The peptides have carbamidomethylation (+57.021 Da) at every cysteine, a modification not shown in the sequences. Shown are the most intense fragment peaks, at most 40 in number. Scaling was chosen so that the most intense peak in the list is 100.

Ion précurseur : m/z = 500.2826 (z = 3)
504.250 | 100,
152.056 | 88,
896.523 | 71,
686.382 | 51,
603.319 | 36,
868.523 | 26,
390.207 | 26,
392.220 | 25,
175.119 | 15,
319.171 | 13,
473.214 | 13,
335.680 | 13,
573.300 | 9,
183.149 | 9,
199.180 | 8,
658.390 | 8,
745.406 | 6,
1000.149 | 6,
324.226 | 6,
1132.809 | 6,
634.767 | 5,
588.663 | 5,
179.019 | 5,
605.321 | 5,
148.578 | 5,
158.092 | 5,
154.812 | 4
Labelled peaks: 158.09 [y1-17], 175.12 [y1], 319.17 [y3], 324.23 [int IPL], 390.21 [y4], 392.22 [b7^2+], 504.25 [y5], 573.30 [b5], 603.32 [y6], 658.39 [a6], 686.38 [b6], 868.52 [a8], 896.52 [b8]
ID: TSLRDIPLVNAGSR
Probability correct: 0.99
Modifications: none; Formula: C63H111N21O21; Precursor error: -0.2 ppm; Matched intensity: 69%; Bond coverage: 8 of 13; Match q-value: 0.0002; Source protein: RNA helicase (ddx-27, Q95XM9); Taxon: Caenorhabditis elegans

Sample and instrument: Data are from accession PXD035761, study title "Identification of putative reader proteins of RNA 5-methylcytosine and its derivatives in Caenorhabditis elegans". The sample was taken from Caenorhabditis elegans. Whole-worm lysate pulldown with biotinylated modified RNA baits; TCEP reduction, iodoacetamide alkylation, Lys-C/trypsin digestion, C18 desalting; nano RP-LC (50 cm EASY-Spray C18, 4 h gradient) on Q Exactive, DDA top-15 HCD; MaxQuant, iBAQ. Experimental condition: material: whole worm lysate, RNA bait pulldown; time: gravid adult; medium: NGM plates with E. coli HB101. Protein cleavage by trypsin. The mass spectrometer was Q Exactive. Peaks come from MaxQuant's processed lists, in which most multiply charged fragments are given as 1+.